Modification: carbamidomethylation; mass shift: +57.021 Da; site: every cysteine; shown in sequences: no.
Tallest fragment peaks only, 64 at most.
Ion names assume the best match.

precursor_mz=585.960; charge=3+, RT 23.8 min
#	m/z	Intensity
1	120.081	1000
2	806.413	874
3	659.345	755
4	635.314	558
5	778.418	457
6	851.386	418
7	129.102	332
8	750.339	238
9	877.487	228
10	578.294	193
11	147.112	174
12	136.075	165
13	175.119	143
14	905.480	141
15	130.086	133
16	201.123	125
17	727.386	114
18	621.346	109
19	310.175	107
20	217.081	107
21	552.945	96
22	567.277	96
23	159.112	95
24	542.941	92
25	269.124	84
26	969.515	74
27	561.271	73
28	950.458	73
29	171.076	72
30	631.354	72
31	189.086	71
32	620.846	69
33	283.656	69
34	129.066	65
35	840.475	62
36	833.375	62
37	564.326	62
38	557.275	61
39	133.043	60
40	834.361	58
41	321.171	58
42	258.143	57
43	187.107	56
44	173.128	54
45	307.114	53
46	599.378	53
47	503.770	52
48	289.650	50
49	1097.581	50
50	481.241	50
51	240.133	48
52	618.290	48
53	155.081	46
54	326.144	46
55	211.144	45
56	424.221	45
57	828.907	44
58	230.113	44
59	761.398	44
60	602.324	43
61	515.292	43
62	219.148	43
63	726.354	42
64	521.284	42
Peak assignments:
y1 +K	147.112
y2 +Y	310.175
y3 +N	424.221
y4 +G	481.241
y5 +P	578.294
y5²⁺	289.650
y6 +G	635.314
y7 +D	750.339
y8 +T	851.386
y9 +V	950.458
b5	515.292
b6 +S	602.324
b7 +G	659.345
b8 +F	806.413
b9 +V	905.480
b10²⁺ +T	503.770
y1-H2O	129.102
y1-NH3	130.086
y5-NH3	561.271
y6-NH3	618.290
y8-H2O	833.375
y8-NH3	834.361
b7-H2O²⁺	321.171
a7	631.354
a8	778.418
a9	877.487
internal GP	155.081
internal VT-CO	173.128
internal TD-CO	189.086
internal VT	201.123
internal TD	217.081
internal PGN	269.124
internal GPGN	326.144
immonium F	120.081
immonium Y	136.075
Candidate: RLTGSSGFVTDGPGNYK
Probability correct: 0.99
Monoisotopic mass: 1754.8588 Da | Explained intensity: 78% | Bonds covered: 12 of 16 | Source protein: Attractin (ATRN, O75882) | Location: 137-153 | Residues whose order the peaks leave open: R1-S5

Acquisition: The sample analysed here came from Homo sapiens. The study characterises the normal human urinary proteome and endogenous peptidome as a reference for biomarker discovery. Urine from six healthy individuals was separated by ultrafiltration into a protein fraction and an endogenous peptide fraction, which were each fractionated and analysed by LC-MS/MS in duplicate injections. Fragment ions were generated by HCD.